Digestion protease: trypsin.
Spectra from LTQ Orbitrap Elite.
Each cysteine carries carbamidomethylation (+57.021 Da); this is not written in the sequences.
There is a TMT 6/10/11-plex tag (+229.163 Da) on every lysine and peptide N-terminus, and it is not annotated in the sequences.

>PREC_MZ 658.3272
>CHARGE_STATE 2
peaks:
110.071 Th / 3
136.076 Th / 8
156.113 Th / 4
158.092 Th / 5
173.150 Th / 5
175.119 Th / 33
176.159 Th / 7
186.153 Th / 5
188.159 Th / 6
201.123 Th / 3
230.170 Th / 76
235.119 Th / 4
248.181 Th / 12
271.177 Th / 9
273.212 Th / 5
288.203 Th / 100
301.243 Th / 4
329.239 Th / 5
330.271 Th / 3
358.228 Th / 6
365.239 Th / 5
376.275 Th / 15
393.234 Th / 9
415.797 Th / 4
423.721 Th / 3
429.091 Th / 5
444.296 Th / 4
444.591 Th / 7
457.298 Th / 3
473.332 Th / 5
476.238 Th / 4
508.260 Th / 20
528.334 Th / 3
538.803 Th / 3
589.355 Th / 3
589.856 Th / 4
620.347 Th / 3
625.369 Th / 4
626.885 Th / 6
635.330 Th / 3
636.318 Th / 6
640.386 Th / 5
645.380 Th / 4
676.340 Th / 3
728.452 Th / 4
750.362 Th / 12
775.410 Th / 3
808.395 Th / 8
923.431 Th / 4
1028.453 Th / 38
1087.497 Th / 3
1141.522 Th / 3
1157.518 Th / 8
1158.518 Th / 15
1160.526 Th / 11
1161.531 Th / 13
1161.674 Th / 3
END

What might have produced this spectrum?
YDQNYDIR 0.99

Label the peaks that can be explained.
288.20: y2, 230.17: cleaved tag, 1028.45: b6, 175.12: y1, 508.26: b2, 750.36: b4, 271.18: y2-NH3, 393.23: b1, 808.40: y6, 136.08: imm. Y, 636.32: b3, 158.09: y1-NH3, 365.24: a1

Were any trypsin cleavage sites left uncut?
No site was missed.

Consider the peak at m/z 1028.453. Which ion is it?
The peak at m/z 1028.453 belongs to b6, i.e. the first 6 residues (YDQNYD), charge 1+.